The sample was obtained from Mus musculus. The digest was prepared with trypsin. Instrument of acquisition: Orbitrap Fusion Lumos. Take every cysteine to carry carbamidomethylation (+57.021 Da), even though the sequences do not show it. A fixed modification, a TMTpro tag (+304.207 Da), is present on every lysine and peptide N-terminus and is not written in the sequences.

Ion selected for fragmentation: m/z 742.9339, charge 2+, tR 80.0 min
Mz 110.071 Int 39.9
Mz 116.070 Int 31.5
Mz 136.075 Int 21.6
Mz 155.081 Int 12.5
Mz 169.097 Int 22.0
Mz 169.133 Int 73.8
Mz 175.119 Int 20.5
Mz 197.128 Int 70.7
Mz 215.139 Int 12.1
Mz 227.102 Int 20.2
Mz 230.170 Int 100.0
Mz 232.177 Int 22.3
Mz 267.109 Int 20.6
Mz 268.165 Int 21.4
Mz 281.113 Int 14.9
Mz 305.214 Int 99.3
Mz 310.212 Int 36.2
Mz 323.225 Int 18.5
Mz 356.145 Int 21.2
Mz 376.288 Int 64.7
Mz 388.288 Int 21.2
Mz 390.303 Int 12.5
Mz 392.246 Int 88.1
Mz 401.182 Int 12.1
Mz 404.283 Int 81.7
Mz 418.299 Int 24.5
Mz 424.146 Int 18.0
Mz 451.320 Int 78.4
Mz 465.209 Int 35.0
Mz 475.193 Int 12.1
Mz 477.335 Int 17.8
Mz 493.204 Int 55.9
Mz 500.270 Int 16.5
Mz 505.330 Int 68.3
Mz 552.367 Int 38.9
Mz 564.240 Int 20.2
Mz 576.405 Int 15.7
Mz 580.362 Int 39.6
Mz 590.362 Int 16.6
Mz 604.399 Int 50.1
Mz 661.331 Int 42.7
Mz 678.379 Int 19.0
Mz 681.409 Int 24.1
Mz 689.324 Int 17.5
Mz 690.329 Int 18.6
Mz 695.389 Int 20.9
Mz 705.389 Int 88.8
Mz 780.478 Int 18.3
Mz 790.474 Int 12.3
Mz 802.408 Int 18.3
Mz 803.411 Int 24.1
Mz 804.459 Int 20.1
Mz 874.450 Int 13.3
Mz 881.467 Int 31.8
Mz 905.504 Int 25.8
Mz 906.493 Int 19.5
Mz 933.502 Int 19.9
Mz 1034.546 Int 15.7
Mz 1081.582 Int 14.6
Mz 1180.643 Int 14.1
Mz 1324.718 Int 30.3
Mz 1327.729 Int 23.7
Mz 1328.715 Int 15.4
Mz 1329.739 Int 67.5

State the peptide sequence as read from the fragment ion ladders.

The precursor sits at m/z 742.9339 with charge 2+, so the neutral mass is 1483.853 Da.

From the C-terminus, the y series, with water plus one proton (19.018) as its origin:
y1 451.320: +432.302 = K(+304.21)
y2 552.367: +101.047 = T
y3 681.409: +129.042 = E
y4 780.478: +99.069 = V
y6 1081.582: +301.104 = a gap that could be D + W
Subtract the last y ion from the whole peptide (MH+): 403.28 = V with the terminal +304.21

The b ions, taken from the N-terminus, build up from a proton (1.007):
b1 404.283: +403.276 = V with the terminal +304.21
b2 590.362: +186.079 = W
b3 705.389: +115.027 = D
b4 804.459: +99.070 = V
b5 933.502: +129.043 = E
b6 1034.546: +101.044 = T
Taking water and the last b ion from MH+ leaves 432.30 = K(+304.21)

The matched sequence, VWDVETK, has a theoretical mass of 1483.853 Da.

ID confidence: 0.98
Ion assignments: 305.21: cleaved tag, 376.29: a1, 401.18: internal WDV, 404.28: b1, 451.32: y1, 552.37: y2, 590.36: b2, 681.41: y3, 705.39: b3, 780.48: y4, 804.46: b4, 905.50: a5, 933.50: b5, 1034.55: b6, 1081.58: y6